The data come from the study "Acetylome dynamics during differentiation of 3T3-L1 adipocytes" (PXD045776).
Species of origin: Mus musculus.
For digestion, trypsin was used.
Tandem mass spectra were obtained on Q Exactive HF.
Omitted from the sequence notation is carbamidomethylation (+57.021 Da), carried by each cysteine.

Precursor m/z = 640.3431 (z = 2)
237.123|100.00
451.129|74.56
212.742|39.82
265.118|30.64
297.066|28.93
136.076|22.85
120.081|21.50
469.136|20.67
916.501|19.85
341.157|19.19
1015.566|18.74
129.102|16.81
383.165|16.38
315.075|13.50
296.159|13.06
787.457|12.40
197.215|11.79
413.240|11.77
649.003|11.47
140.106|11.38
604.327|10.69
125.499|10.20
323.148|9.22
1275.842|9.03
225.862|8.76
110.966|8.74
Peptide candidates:
  TYVEK[+56.0262]VDELK, 40%
Matched peaks: y1-H2O at 129.102 | Imm-Y at 136.076 | a2 at 237.123 | b2 at 265.118 | internal-VEK[+56.0262] at 413.240 | y6 at 787.457 | y7 at 916.501 | y8 at 1015.566